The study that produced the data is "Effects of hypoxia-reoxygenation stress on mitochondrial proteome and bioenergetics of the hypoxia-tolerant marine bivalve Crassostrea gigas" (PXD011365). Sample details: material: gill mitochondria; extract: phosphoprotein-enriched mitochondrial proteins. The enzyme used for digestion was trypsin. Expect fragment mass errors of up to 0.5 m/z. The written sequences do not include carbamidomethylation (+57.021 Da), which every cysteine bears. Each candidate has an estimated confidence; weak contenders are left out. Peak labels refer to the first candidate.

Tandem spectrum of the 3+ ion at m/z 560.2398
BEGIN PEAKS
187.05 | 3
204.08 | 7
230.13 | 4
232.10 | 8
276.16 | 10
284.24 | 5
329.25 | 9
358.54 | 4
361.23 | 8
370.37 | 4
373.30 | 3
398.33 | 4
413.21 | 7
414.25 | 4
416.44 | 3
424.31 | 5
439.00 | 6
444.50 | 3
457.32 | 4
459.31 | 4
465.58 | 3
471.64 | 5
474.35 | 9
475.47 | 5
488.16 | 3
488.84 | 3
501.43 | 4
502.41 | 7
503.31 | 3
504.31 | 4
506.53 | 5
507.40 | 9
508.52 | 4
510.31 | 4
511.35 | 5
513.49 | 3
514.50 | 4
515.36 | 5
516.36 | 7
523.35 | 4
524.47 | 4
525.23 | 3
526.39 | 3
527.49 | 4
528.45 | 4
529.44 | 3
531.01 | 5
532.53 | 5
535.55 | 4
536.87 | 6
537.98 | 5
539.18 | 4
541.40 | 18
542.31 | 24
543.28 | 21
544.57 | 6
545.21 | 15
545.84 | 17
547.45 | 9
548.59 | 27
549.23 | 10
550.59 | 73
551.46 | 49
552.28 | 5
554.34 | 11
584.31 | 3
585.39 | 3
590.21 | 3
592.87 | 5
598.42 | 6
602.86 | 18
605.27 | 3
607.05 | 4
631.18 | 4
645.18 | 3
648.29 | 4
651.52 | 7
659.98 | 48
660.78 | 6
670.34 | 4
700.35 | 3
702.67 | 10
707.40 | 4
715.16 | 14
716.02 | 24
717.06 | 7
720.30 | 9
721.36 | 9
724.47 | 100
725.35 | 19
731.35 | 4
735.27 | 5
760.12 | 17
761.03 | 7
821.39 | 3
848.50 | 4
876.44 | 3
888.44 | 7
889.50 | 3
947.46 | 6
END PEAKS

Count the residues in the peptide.
Residues: 14.

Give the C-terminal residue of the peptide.
Arginine (R).

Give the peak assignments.
329.25 = y3, 457.32 = y4, 545.21 = y9^2+, 659.98 = y11^2+, 760.12 = y13^2+, 361.23 = b3, 590.21 = b5, 232.10 = y2 or b2, 602.86 = y10^2+ or b10-18^2+, 724.47 = y12^2+ or b12^2+, 554.34 = parent-18^3+

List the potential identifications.
* CAENDNQMMQKPGR - very high, 99%

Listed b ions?
b3 and b5.

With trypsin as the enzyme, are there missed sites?
Zero missed sites.

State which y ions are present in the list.
y3, y4, y9, y11 and y13.